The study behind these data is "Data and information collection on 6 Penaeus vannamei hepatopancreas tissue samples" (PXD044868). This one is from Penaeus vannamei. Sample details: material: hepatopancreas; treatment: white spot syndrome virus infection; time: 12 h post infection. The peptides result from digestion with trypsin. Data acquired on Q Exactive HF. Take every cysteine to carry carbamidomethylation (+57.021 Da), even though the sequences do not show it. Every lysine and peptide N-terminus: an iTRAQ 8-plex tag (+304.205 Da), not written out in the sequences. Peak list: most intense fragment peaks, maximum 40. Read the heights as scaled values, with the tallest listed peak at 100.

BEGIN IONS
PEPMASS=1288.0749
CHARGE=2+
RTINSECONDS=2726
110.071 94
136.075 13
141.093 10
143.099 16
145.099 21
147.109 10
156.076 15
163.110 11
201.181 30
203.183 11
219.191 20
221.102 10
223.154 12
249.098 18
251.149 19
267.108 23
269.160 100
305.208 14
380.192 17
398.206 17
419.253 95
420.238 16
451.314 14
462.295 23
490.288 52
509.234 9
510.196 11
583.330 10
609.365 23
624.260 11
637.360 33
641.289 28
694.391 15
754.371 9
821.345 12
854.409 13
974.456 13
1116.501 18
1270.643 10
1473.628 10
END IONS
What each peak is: y_2+ (269.16) | y_3+ (398.21) | y_5+ (641.29) | y_6+ (754.37) | y_8+ (974.46) | b_1+ (419.25) | b_2+ (490.29) | b_3+ (637.36) | b_4+ (694.39) | b_5+ (854.41) | b_7+ (1116.50) | b_10+ (1473.63) | y_2-H2O+ (251.15) | y_3-H2O+ (380.19) | y_4-H2O+ (509.23) | y_5-NH3+ (624.26) | a_2+ (462.30) | a_3+ (609.37) | int EH-H2O (249.10) | int EH (267.11) | int NEEH (510.20) | imm H (110.07) | imm Y (136.08)
First choice: NAFGCFDENNQGYINEEHL [0.99]
Mods: only the fixed ones; Elemental formula: C104[13C]7H159N30[15N]O38S; Calculated mass: 2574.1388 Da; Bonds covered: 12 of 18; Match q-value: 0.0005